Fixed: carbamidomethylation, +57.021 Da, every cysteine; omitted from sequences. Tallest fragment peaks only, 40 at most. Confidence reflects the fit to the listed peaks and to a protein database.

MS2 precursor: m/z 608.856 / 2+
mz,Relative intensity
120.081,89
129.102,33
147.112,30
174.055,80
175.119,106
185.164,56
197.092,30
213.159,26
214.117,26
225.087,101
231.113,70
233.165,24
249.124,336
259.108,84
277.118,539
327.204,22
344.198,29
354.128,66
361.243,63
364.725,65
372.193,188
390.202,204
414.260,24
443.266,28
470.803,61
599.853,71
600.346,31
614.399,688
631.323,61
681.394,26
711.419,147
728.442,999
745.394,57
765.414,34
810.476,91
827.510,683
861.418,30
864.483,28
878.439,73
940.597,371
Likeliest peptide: EFLVNPTLKR (fair); alternatively EFIVNPTLKR (speculative)
Mass alone cannot separate the I and L versions.
Peaks accounted for for the first candidate:
* 120.081 = imm F
* 175.119 = y1
* 185.164 = internal-LV-CO
* 213.159 = internal-LV
* 214.117 = internal-VN
* 249.124 = a2
* 259.108 = b2-H2O
* 277.118 = b2
* 327.204 = internal-LVN
* 364.725 = y6^2+
* 372.193 = b3-H2O
* 390.202 = b3
* 414.260 = y7^2+
* 470.803 = y8^2+
* 599.853 = precursor-H2O^2+
* 600.346 = precursor-NH3^2+
* 614.399 = y5
* 711.419 = y6-NH3
* 728.442 = y6
* 810.476 = y7-NH3
* 827.510 = y7
* 940.597 = y8

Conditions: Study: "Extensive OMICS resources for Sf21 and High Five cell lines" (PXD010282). Organisms in this study: Spodoptera frugiperda and Trichoplusia ni. Sample conditions: strain: High Five; material: cells; extract: tryptic peptides, high pH reversed-phase prefractionated; method: MaxQuant Andromeda peak list, HCD FTMS. The digest was prepared with trypsin. The peak lists were processed by MaxQuant, which moves fragments of known charge to their 1+ m/z.